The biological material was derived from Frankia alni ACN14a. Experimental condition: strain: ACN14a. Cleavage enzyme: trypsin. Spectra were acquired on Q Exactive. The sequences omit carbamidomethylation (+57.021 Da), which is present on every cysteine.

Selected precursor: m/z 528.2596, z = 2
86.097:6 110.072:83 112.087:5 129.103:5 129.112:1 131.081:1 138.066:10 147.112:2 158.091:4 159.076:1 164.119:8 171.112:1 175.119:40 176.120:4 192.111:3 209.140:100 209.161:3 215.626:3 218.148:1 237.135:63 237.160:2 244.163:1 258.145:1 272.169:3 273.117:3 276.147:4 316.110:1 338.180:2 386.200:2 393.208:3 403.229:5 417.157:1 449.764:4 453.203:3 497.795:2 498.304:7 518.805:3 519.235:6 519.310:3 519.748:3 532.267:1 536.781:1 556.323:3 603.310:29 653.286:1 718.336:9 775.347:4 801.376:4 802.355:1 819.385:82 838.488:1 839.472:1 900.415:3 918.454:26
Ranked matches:
#1 HVTDAELDR, 99%
Chemical formula: C43H70N14O17
Bond coverage: 7 of 8
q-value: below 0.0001
Species: Frankia alni
Neutral mass: 1054.505 Da
Residues whose order the peaks leave open: L7-D8
Ions assigned:
immonium L/I: 86.097
immonium H: 110.072
immonium R-NH3: 112.087
y1-NH3: 158.091
y1: 175.119
y1 13C: 176.120
a2: 209.140
b2: 237.135
y2-NH3: 273.117
b3: 338.180
y3-NH3: 386.200
y3: 403.229
b4: 453.203
prec-NH3++: 519.748
y4: 532.267
y5: 603.310
b6: 653.286
y6: 718.336
y7-H2O: 801.376
y7-NH3: 802.355
y7: 819.385
y8: 918.454